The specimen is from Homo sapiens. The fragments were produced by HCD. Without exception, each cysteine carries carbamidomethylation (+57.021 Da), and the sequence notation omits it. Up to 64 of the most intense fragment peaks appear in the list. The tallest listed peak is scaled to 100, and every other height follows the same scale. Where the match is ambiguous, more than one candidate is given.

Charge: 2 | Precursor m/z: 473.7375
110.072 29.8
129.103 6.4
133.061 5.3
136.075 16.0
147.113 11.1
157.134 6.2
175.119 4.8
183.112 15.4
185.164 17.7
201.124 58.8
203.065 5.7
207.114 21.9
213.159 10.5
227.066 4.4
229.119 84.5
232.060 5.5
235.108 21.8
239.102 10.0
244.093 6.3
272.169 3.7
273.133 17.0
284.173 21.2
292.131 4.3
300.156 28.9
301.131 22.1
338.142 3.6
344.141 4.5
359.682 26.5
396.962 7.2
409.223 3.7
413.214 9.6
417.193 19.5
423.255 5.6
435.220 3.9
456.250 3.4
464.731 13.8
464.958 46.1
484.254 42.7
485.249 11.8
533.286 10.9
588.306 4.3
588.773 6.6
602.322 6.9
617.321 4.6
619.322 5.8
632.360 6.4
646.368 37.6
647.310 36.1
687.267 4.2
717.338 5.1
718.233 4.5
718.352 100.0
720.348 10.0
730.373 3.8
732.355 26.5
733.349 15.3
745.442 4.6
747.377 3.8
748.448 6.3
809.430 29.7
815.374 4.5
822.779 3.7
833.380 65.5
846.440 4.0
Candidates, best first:
1. LDAYAEHK [confident]
Monoisotopic mass: 945.4556 Da | Error: +5.1 ppm | Share of listed intensity explained: 59% | Backbone bonds with an ion: 7 of 7 | Source protein: Lysosomal acid glucosylceramidase (GBA1, P04062) | Position in protein: 256-263 | Species: Homo sapiens
Labelled peaks:
110.072 29.8 [imm(H)]
129.103 6.4 [y1-H2O]
133.061 5.3 [unknown]
136.075 16.0 [imm(Y)]
147.113 11.1 [y1]
157.134 6.2 [unknown]
175.119 4.8 [unknown]
183.112 15.4 [unknown]
185.164 17.7 [unknown]
201.124 58.8 [a2]
203.065 5.7 [unknown]
207.114 21.9 [internal-AY-CO]
213.159 10.5 [unknown]
227.066 4.4 [unknown]
229.119 84.5 [b2]
232.060 5.5 [unknown]
235.108 21.8 [internal-AY]
239.102 10.0 [unknown]
244.093 6.3 [unknown]
272.169 3.7 [unknown]
273.133 17.0 [unknown]
284.173 21.2 [y2]
292.131 4.3 [unknown]
300.156 28.9 [b3]
301.131 22.1 [unknown]
338.142 3.6 [unknown]
344.141 4.5 [unknown]
359.682 26.5 [y6^2]
396.962 7.2 [unknown]
409.223 3.7 [unknown]
413.214 9.6 [y3]
417.193 19.5 [y7^2]
423.255 5.6 [unknown]
435.220 3.9 [unknown]
456.250 3.4 [unknown]
464.731 13.8 [precursor-H2O^2]
464.958 46.1 [unknown]
484.254 42.7 [y4]
485.249 11.8 [unknown]
533.286 10.9 [unknown]
588.306 4.3 [unknown]
588.773 6.6 [unknown]
602.322 6.9 [unknown]
617.321 4.6 [unknown]
619.322 5.8 [unknown]
632.360 6.4 [unknown]
646.368 37.6 [unknown]
647.310 36.1 [y5]
687.267 4.2 [unknown]
717.338 5.1 [unknown]
718.233 4.5 [unknown]
718.352 100.0 [y6]
720.348 10.0 [unknown]
730.373 3.8 [unknown]
732.355 26.5 [unknown]
733.349 15.3 [unknown]
745.442 4.6 [unknown]
747.377 3.8 [unknown]
748.448 6.3 [unknown]
809.430 29.7 [unknown]
815.374 4.5 [y7-H2O]
822.779 3.7 [unknown]
833.380 65.5 [y7]
846.440 4.0 [unknown]